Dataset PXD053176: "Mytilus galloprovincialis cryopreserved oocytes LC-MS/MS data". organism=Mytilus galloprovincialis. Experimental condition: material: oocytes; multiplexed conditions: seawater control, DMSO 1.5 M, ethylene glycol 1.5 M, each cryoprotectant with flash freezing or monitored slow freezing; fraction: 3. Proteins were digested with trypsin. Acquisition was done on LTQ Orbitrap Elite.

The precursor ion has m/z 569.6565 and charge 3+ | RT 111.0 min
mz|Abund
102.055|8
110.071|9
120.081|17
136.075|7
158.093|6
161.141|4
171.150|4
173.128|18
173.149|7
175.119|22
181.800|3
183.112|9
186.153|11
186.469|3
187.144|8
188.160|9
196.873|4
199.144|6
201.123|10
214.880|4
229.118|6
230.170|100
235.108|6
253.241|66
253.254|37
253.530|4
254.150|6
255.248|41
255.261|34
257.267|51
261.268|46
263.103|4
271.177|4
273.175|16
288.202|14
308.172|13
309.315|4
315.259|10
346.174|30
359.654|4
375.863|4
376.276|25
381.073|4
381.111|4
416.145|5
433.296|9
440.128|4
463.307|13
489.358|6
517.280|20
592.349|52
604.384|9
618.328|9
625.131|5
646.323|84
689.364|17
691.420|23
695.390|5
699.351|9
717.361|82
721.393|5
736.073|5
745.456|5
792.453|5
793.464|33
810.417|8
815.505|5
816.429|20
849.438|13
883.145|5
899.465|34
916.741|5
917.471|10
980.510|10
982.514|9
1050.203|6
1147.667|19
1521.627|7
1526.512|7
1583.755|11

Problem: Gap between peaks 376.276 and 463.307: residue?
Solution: Between the peaks lies a gap of 87.031, matching serine (S), for which the residue mass is 87.032.

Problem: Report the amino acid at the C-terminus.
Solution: The residue is lysine (K).

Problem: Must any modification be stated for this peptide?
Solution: Yes. Present: a TMT 6/10/11-plex tag on the N-terminus and a TMT 6/10/11-plex tag on K12.

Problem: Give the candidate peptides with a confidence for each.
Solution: (tmt)-SAEEAVTVVESK(tmt) (0.99)

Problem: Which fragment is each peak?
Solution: 376.28: y1, 463.31: y2, 592.35: y3, 691.42: y4, 517.28: b3, 646.32: b4, 717.36: b5, 816.43: b6, 917.47: b7, 699.35: b5-H2O, 899.47: b7-H2O, 618.33: a4, 689.36: a5, 102.06: imm(E), 230.17: cleaved tag

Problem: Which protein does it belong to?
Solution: Acetyl-CoA hydrolase (MGAL_10B032800, A0A8B6EXG2), residues 809 to 820.

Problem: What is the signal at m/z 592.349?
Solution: The peak at m/z 592.349 belongs to y3, i.e. the last 3 residues (ESK), charge 1+.

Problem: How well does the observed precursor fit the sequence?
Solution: m/z calculated: 569.6574. Resulting error: -1.6 ppm.

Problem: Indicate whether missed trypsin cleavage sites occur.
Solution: No, none.